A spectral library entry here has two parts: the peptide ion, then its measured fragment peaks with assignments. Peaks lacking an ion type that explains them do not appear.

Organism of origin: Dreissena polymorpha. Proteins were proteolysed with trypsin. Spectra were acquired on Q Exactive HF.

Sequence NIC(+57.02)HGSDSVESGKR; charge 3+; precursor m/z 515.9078
110.0718:39 [immonium H]
175.1195:43 [y_1]
200.1392:78 [a_2]
279.6548:35 [y_5-18^2]
298.0951:15 [internal C(+57.02)H]
360.2380:18 [y_3]
447.2670:96 [y_4]
558.3015:11 [y_5-18]
576.3115:100 [y_5]
579.7760:20 [y_11^2]
675.3785:13 [y_6]
853.3287:16 [b_8-18]
871.3313:16 [b_8]
1021.4971:14 [y_10]
Confidence: confident, 99%

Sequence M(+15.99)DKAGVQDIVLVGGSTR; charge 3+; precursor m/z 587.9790
158.0928:6 [y_1-17]
175.1190:65 [y_1]
420.2211:24 [y_4]
431.1914:56 [b_8^2]
460.2153:7 [y_5-17]
477.2409:100 [y_5]
487.7325:14 [b_9^2]
576.3079:71 [y_6]
618.2905:7 [b_6]
689.3953:61 [y_7]
746.3514:6 [b_7]
788.4574:51 [y_8]
861.3760:73 [b_8]
974.4635:19 [b_9]
1073.5182:7 [b_10]
Confidence: confident, 99%

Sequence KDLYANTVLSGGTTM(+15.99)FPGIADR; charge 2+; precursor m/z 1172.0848
175.1189:52 [y_1]
226.1182:18 [b_2-18]
244.1293:34 [b_2]
277.1536:5 [internal LY]
290.1457:6 [y_2]
315.1667:23 [internal NTV]
339.2020:10 [b_3-18]
357.2130:23 [b_3]
361.1824:25 [y_3]
392.1804:6 [internal DLY]
463.2166:6 [internal DLYA]
492.2791:20 [a_4]
520.2786:22 [b_4]
531.2840:7 [y_5]
563.3187:7 [a_5]
591.3127:32 [b_5]
628.3409:87 [y_6]
688.3275:20 [b_6-17]
705.3531:19 [b_6]
775.4074:27 [y_7]
788.3943:10 [b_7-18]
789.3784:7 [b_7-17]
806.3995:9 [b_7]
877.4725:8 [a_8]
887.4639:21 [b_8-18]
888.4434:15 [b_8-17]
905.4750:39 [b_8]
959.4974:9 [y_9-64]
1018.5599:31 [b_9]
1023.4897:8 [y_9]
1105.5863:10 [b_10]
1117.5569:17 [y_11-64]
1124.5383:8 [y_10]
1163.0792:8 [precursor-18^2]
1174.5822:47 [y_12-64]
1181.5533:18 [y_11]
1238.5820:52 [y_12]
1261.6188:89 [y_13-64]
1325.6113:76 [y_13]
1374.7008:100 [y_14-64]
1438.6959:95 [y_14]
1473.7717:39 [y_15-64]
1638.8093:27 [y_16]
1688.8662:40 [y_17-64]
1752.8561:29 [y_17]
1759.8849:33 [y_18-64]
1986.9585:6 [y_19]
Confidence: confident, 99%